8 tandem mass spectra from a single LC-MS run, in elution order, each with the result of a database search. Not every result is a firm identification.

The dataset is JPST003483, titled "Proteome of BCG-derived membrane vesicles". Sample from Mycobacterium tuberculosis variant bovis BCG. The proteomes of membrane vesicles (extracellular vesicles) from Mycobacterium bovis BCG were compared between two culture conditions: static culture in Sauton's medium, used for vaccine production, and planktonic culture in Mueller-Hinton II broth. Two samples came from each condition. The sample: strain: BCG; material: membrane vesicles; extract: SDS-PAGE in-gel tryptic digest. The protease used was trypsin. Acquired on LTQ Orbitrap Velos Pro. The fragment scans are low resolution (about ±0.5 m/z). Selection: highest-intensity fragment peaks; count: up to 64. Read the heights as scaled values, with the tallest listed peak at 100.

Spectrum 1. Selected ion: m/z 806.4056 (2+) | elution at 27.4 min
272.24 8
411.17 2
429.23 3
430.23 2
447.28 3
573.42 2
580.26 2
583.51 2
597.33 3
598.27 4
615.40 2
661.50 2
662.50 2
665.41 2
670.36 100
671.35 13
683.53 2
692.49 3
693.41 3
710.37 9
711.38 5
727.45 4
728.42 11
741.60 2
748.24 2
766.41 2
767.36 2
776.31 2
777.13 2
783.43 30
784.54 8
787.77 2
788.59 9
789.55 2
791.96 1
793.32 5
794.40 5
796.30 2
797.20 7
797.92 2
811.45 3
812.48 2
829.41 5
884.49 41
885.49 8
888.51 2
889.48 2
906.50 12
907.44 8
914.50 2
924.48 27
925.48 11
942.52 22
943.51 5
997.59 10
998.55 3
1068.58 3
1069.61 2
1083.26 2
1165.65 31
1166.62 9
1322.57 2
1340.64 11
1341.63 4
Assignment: SASSNPALTLPE[+57.0215]DPR
Reliability: toss-up
Alternative assignments: SASSNPALTLPED[+57.0215]PR (long shot)
The site of the modification is ambiguous.
Interpreted peaks (top candidate):
272.24 8 y2
411.17 2 n/a
429.23 3 b5-H2O
430.23 2 n/a
447.28 3 b5
573.42 2 n/a
580.26 2 n/a
583.51 2 n/a
597.33 3 b7-H2O
598.27 4 b7-NH3
615.40 2 n/a
661.50 2 n/a
662.50 2 n/a
665.41 2 n/a
670.36 100 y5
671.35 13 y5 iso1
683.53 2 n/a
692.49 3 n/a
693.41 3 n/a
710.37 9 b8-H2O
711.38 5 n/a
727.45 4 y13(2+)
728.42 11 b8
741.60 2 n/a
748.24 2 n/a
766.41 2 n/a
767.36 2 n/a
776.31 2 n/a
777.13 2 n/a
783.43 30 y6
784.54 8 y6 iso1
787.77 2 n/a
788.59 9 n/a
789.55 2 n/a
791.96 1 n/a
793.32 5 n/a
794.40 5 n/a
796.30 2 n/a
797.20 7 n/a
797.92 2 n/a
811.45 3 b9-H2O
812.48 2 n/a
829.41 5 b9
884.49 41 y7
885.49 8 y7 iso1
888.51 2 n/a
889.48 2 n/a
906.50 12 n/a
907.44 8 n/a
914.50 2 n/a
924.48 27 b10-H2O
925.48 11 n/a
942.52 22 b10
943.51 5 b10 iso1
997.59 10 y8
998.55 3 y8 iso1
1068.58 3 y9
1069.61 2 y9 iso1
1083.26 2 n/a
1165.65 31 y10
1166.62 9 y10 iso1
1322.57 2 b13-H2O
1340.64 11 b13
1341.63 4 b13 iso1

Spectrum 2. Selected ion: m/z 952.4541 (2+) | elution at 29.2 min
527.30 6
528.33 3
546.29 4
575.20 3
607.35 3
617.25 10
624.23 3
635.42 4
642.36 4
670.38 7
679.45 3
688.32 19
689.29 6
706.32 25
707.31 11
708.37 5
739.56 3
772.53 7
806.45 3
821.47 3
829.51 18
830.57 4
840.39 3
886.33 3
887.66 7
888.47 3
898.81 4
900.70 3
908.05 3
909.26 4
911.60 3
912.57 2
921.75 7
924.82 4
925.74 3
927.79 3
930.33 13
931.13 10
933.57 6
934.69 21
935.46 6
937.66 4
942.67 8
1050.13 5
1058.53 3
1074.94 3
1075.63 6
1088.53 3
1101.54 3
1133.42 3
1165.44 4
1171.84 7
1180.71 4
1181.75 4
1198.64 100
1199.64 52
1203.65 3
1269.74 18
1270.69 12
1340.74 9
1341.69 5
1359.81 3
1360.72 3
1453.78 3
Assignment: SM[+15.9949]SELAAPGNTPSLDE[+14.0157]VR
Reliability: long shot
Alternative assignments: SM[+15.9949]SELAAPGNTPSLD[+14.0157]EVR (long shot)
The site of the modification is ambiguous.
Interpreted peaks (top candidate):
527.30 6 n/a
528.33 3 n/a
546.29 4 b5-H2O
575.20 3 n/a
607.35 3 a6
617.25 10 b6-H2O
624.23 3 n/a
635.42 4 n/a
642.36 4 n/a
670.38 7 n/a
679.45 3 n/a
688.32 19 b7-H2O
689.29 6 b7-H2O iso1
706.32 25 b7
707.31 11 b7 iso1
708.37 5 n/a
739.56 3 n/a
772.53 7 n/a
806.45 3 n/a
821.47 3 n/a
829.51 18 y7
830.57 4 y7 iso1
840.39 3 n/a
886.33 3 n/a
887.66 7 n/a
888.47 3 n/a
898.81 4 n/a
900.70 3 n/a
908.05 3 n/a
909.26 4 n/a
911.60 3 n/a
912.57 2 n/a
921.75 7 n/a
924.82 4 n/a
925.74 3 n/a
927.79 3 n/a
930.33 13 n/a
931.13 10 n/a
933.57 6 n/a
934.69 21 n/a
935.46 6 n/a
937.66 4 n/a
942.67 8 n/a
1050.13 5 n/a
1058.53 3 b11-NH3
1074.94 3 n/a
1075.63 6 b11
1088.53 3 n/a
1101.54 3 y10
1133.42 3 n/a
1165.44 4 n/a
1171.84 7 n/a
1180.71 4 y11-H2O
1181.75 4 n/a
1198.64 100 y11
1199.64 52 y11 iso1
1203.65 3 n/a
1269.74 18 y12
1270.69 12 y12 iso1
1340.74 9 y13
1341.69 5 y13 iso1
1359.81 3 n/a
1360.72 3 n/a
1453.78 3 y14

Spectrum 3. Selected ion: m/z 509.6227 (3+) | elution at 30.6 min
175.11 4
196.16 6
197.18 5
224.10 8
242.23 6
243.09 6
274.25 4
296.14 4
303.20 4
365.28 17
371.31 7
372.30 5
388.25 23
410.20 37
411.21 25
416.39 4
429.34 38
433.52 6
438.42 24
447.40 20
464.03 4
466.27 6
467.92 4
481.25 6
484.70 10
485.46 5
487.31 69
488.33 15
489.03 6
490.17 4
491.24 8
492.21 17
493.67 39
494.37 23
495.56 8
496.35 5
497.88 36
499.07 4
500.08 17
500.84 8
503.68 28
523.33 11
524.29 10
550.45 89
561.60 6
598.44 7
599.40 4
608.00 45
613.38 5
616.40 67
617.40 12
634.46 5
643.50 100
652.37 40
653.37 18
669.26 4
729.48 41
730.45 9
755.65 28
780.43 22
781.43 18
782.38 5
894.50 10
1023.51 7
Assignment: QLADIEKLQ[+0.9840]VNVR
Reliability: very likely
PTMs: deamidation on Q9 | Error: -0.1 ppm | Species: Mycobacterium tuberculosis | Order taken from the database: Q1-L2
Interpreted peaks:
175.11 4 y1
196.16 6 n/a
197.18 5 n/a
224.10 8 b2-H2O
242.23 6 b2
243.09 6 n/a
274.25 4 y2
296.14 4 b3-NH3
303.20 4 n/a
365.28 17 y6(2+)
371.31 7 y3-NH3
372.30 5 n/a
388.25 23 y3
410.20 37 b4-H2O
411.21 25 n/a
416.39 4 n/a
429.34 38 y7(2+)
433.52 6 n/a
438.42 24 n/a
447.40 20 b8-H2O(2+)
464.03 4 n/a
466.27 6 n/a
467.92 4 n/a
481.25 6 n/a
484.70 10 n/a
485.46 5 n/a
487.31 69 y4
488.33 15 y4 iso1
489.03 6 n/a
490.17 4 n/a
491.24 8 n/a
492.21 17 n/a
493.67 39 y8(2+)
494.37 23 n/a
495.56 8 n/a
496.35 5 n/a
497.88 36 n/a
499.07 4 n/a
500.08 17 n/a
500.84 8 n/a
503.68 28 precursor-H2O(3+)
523.33 11 b5-H2O
524.29 10 n/a
550.45 89 y9(2+)
561.60 6 n/a
598.44 7 y5-H2O
599.40 4 n/a
608.00 45 y10(2+)
613.38 5 n/a
616.40 67 y5
617.40 12 y5 iso1
634.46 5 n/a
643.50 100 y11(2+)
652.37 40 b6-H2O
653.37 18 b6-H2O iso1
669.26 4 n/a
729.48 41 y6
730.45 9 y6 iso1
755.65 28 n/a
780.43 22 b7-H2O
781.43 18 n/a
782.38 5 n/a
894.50 10 b8-NH3
1023.51 7 n/a

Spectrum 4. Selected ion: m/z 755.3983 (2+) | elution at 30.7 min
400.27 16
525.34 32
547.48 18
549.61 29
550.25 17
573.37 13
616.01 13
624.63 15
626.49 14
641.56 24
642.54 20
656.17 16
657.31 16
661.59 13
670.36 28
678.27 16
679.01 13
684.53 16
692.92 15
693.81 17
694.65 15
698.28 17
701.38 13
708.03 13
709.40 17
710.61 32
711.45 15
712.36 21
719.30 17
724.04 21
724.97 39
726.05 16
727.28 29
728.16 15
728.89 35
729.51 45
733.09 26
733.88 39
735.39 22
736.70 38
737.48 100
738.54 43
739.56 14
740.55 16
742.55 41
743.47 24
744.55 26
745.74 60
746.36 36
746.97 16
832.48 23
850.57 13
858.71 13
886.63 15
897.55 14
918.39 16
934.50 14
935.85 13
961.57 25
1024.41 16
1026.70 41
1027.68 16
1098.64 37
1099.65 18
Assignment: AQIVHEGDIFPGAR
Reliability: near certain
PTMs: none | Error: +5.6 ppm | Species: Mycobacterium tuberculosis | Termini: one end was not made by the enzyme | Order taken from the database: A1-Q2, I3-V4, E6-G7, P11-R14
Interpreted peaks:
400.27 16 y4
525.34 32 n/a
547.48 18 y5
549.61 29 n/a
550.25 17 n/a
573.37 13 n/a
616.01 13 n/a
624.63 15 n/a
626.49 14 n/a
641.56 24 n/a
642.54 20 n/a
656.17 16 y12(2+)
657.31 16 n/a
661.59 13 n/a
670.36 28 n/a
678.27 16 n/a
679.01 13 n/a
684.53 16 n/a
692.92 15 n/a
693.81 17 n/a
694.65 15 n/a
698.28 17 n/a
701.38 13 n/a
708.03 13 n/a
709.40 17 n/a
710.61 32 n/a
711.45 15 n/a
712.36 21 n/a
719.30 17 n/a
724.04 21 n/a
724.97 39 n/a
726.05 16 n/a
727.28 29 n/a
728.16 15 n/a
728.89 35 n/a
729.51 45 n/a
733.09 26 n/a
733.88 39 n/a
735.39 22 b7
736.70 38 n/a
737.48 100 n/a
738.54 43 n/a
739.56 14 n/a
740.55 16 n/a
742.55 41 n/a
743.47 24 n/a
744.55 26 n/a
745.74 60 n/a
746.36 36 precursor-H2O(2+)
746.97 16 n/a
832.48 23 y8 or b8-H2O
850.57 13 b8
858.71 13 n/a
886.63 15 n/a
897.55 14 n/a
918.39 16 n/a
934.50 14 n/a
935.85 13 n/a
961.57 25 y9
1024.41 16 n/a
1026.70 41 n/a
1027.68 16 n/a
1098.64 37 y10
1099.65 18 y10 iso1

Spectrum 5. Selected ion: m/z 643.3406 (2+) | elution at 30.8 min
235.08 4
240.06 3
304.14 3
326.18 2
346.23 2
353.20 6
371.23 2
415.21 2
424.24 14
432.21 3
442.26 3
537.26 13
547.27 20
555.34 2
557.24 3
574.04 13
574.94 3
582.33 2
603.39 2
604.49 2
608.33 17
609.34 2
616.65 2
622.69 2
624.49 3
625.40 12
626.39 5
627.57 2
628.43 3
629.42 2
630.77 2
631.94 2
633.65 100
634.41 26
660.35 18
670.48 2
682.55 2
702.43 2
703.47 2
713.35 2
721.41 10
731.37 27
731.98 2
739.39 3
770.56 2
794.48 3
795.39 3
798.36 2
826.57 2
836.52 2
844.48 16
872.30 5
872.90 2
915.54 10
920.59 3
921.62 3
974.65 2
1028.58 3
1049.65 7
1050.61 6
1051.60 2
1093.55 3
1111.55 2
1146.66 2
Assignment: E[+57.0215]ALALALDQER
Reliability: toss-up
Alternative assignments: [+57.0215]-EALALALDQER (long shot)
The site of the modification is ambiguous.
Interpreted peaks (top candidate):
235.08 4 n/a
240.06 3 b2-H2O
304.14 3 y2
326.18 2 n/a
346.23 2 n/a
353.20 6 b3-H2O
371.23 2 n/a
415.21 2 n/a
424.24 14 b4-H2O
432.21 3 y3
442.26 3 b4
537.26 13 b5-H2O
547.27 20 y4
555.34 2 b5
557.24 3 n/a
574.04 13 n/a
574.94 3 n/a
582.33 2 n/a
603.39 2 n/a
604.49 2 n/a
608.33 17 b6-H2O
609.34 2 b6-H2O iso1
616.65 2 n/a
622.69 2 n/a
624.49 3 n/a
625.40 12 n/a
626.39 5 b6
627.57 2 b6 iso1
628.43 3 n/a
629.42 2 n/a
630.77 2 n/a
631.94 2 n/a
633.65 100 n/a
634.41 26 n/a
660.35 18 y5
670.48 2 n/a
682.55 2 n/a
702.43 2 n/a
703.47 2 n/a
713.35 2 n/a
721.41 10 b7-H2O
731.37 27 y6
731.98 2 n/a
739.39 3 b7
770.56 2 n/a
794.48 3 n/a
795.39 3 n/a
798.36 2 n/a
826.57 2 n/a
836.52 2 n/a
844.48 16 y7
872.30 5 n/a
872.90 2 n/a
915.54 10 y8
920.59 3 n/a
921.62 3 n/a
974.65 2 n/a
1028.58 3 y9
1049.65 7 n/a
1050.61 6 n/a
1051.60 2 n/a
1093.55 3 b10-H2O
1111.55 2 b10
1146.66 2 n/a

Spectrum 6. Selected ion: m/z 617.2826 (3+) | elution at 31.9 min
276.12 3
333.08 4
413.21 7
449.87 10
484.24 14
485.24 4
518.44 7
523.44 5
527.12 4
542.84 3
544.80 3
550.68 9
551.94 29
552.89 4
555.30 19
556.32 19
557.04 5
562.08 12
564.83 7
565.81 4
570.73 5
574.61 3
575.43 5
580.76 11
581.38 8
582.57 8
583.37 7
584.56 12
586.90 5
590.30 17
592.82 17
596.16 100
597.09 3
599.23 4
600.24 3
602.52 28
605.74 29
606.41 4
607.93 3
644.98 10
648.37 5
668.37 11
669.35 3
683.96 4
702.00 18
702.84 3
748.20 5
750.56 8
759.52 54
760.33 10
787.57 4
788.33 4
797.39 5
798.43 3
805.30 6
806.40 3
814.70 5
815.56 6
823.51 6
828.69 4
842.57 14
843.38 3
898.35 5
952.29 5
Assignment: [+57.0215]-M[+15.9949]QDNWGFTELAAHTR
Reliability: very likely
PTMs: carbamidomethylation on the N-terminus and oxidation on M1 | Error: +2.5 ppm | Species: Mycobacterium tuberculosis | Order taken from the database: T14-R15
Interpreted peaks:
276.12 3 y2
333.08 4 b2
413.21 7 y3
449.87 10 y8(2+)
484.24 14 y4
485.24 4 y4 iso1
518.44 7 n/a
523.44 5 y9(2+)
527.12 4 n/a
542.84 3 n/a
544.80 3 n/a
550.68 9 n/a
551.94 29 y10(2+)
552.89 4 n/a
555.30 19 y5
556.32 19 n/a
557.04 5 n/a
562.08 12 b4
564.83 7 n/a
565.81 4 n/a
570.73 5 n/a
574.61 3 n/a
575.43 5 n/a
580.76 11 n/a
581.38 8 n/a
582.57 8 n/a
583.37 7 n/a
584.56 12 n/a
586.90 5 n/a
590.30 17 n/a
592.82 17 n/a
596.16 100 n/a
597.09 3 n/a
599.23 4 n/a
600.24 3 n/a
602.52 28 n/a
605.74 29 n/a
606.41 4 n/a
607.93 3 n/a
644.98 10 y11(2+)
648.37 5 n/a
668.37 11 y6
669.35 3 y6 iso1
683.96 4 n/a
702.00 18 y12(2+)
702.84 3 n/a
748.20 5 b5
750.56 8 n/a
759.52 54 y13(2+)
760.33 10 n/a
787.57 4 n/a
788.33 4 n/a
797.39 5 y7
798.43 3 y7 iso1
805.30 6 b6
806.40 3 b6 iso1
814.70 5 n/a
815.56 6 n/a
823.51 6 y14(2+)
828.69 4 n/a
842.57 14 n/a
843.38 3 n/a
898.35 5 n/a
952.29 5 b7

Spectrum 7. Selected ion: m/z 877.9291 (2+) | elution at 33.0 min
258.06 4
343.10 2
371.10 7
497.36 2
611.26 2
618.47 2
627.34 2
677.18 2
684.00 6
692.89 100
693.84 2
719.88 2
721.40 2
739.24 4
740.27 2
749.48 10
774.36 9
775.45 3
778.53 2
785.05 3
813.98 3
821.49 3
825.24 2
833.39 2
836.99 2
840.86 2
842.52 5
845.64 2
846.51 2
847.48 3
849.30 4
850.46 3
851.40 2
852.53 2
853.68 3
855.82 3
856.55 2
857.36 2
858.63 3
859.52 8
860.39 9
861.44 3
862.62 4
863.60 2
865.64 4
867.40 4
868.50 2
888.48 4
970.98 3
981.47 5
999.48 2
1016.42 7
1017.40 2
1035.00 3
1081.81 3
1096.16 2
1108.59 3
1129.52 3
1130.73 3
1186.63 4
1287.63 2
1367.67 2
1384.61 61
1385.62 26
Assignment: DAAIPTGIQNPC[+71.0371]FSHI
Reliability: likely
Interpreted peaks:
258.06 4 b3
343.10 2 a4
371.10 7 b4
497.36 2 n/a
611.26 2 n/a
618.47 2 n/a
627.34 2 n/a
677.18 2 n/a
684.00 6 n/a
692.89 100 y12(2+)
693.84 2 n/a
719.88 2 n/a
721.40 2 n/a
739.24 4 b8
740.27 2 b8 iso1
749.48 10 y13(2+)
774.36 9 y6
775.45 3 y6 iso1
778.53 2 n/a
785.05 3 y14(2+)
813.98 3 n/a
821.49 3 n/a
825.24 2 n/a
833.39 2 n/a
836.99 2 n/a
840.86 2 n/a
842.52 5 n/a
845.64 2 n/a
846.51 2 n/a
847.48 3 n/a
849.30 4 n/a
850.46 3 n/a
851.40 2 n/a
852.53 2 n/a
853.68 3 n/a
855.82 3 n/a
856.55 2 n/a
857.36 2 n/a
858.63 3 n/a
859.52 8 n/a
860.39 9 n/a
861.44 3 n/a
862.62 4 n/a
863.60 2 n/a
865.64 4 n/a
867.40 4 b9
868.50 2 b9 iso1
888.48 4 y7
970.98 3 n/a
981.47 5 b10
999.48 2 y8-NH3
1016.42 7 y8
1017.40 2 y8 iso1
1035.00 3 n/a
1081.81 3 n/a
1096.16 2 n/a
1108.59 3 n/a
1129.52 3 y9
1130.73 3 n/a
1186.63 4 y10
1287.63 2 n/a
1367.67 2 n/a
1384.61 61 y12
1385.62 26 y12 iso1

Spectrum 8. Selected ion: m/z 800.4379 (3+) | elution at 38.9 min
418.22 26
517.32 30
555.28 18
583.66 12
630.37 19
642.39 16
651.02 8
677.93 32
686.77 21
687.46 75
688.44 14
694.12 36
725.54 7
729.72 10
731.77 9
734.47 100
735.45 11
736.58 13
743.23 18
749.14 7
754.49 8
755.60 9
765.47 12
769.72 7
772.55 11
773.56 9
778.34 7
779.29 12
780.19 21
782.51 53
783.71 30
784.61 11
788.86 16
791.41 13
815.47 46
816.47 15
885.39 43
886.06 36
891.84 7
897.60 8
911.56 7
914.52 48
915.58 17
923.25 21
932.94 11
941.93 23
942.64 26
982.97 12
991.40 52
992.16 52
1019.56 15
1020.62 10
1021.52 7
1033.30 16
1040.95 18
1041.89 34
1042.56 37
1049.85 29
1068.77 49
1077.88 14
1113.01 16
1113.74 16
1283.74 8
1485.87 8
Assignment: STLPGVGGM[+15.9949]SPVTATLVQGLVTAAR
Reliability: very likely
PTMs: oxidation on M9 | Error: +1.2 ppm | Order taken from the database: S1-L3, P4-V6, G7-S10, P11-V12, T13-T15
Interpreted peaks:
418.22 26 y4
517.32 30 y5
555.28 18 b6
583.66 12 n/a
630.37 19 y6
642.39 16 n/a
651.02 8 y13(2+)
677.93 32 b15-H2O(2+)
686.77 21 b15(2+)
687.46 75 y7
688.44 14 y7 iso1
694.12 36 n/a
725.54 7 n/a
729.72 10 n/a
731.77 9 n/a
734.47 100 b16-H2O(2+)
735.45 11 n/a
736.58 13 n/a
743.23 18 b16(2+)
749.14 7 y15(2+)
754.49 8 n/a
755.60 9 n/a
765.47 12 n/a
769.72 7 n/a
772.55 11 n/a
773.56 9 n/a
778.34 7 n/a
779.29 12 n/a
780.19 21 n/a
782.51 53 n/a
783.71 30 n/a
784.61 11 n/a
788.86 16 n/a
791.41 13 n/a
815.47 46 y8
816.47 15 n/a
885.39 43 b19(2+) or b10-H2O
886.06 36 n/a
891.84 7 n/a
897.60 8 y9-NH3
911.56 7 n/a
914.52 48 y9
915.58 17 y9 iso1
923.25 21 y19(2+)
932.94 11 b20-H2O(2+)
941.93 23 b20(2+)
942.64 26 n/a
982.97 12 n/a
991.40 52 b21(2+)
992.16 52 n/a
1019.56 15 n/a
1020.62 10 n/a
1021.52 7 n/a
1033.30 16 n/a
1040.95 18 n/a
1041.89 34 b22(2+)
1042.56 37 n/a
1049.85 29 y22(2+)
1068.77 49 b23-H2O(2+)
1077.88 14 b23(2+)
1113.01 16 b24(2+)
1113.74 16 n/a
1283.74 8 y13-NH3
1485.87 8 b16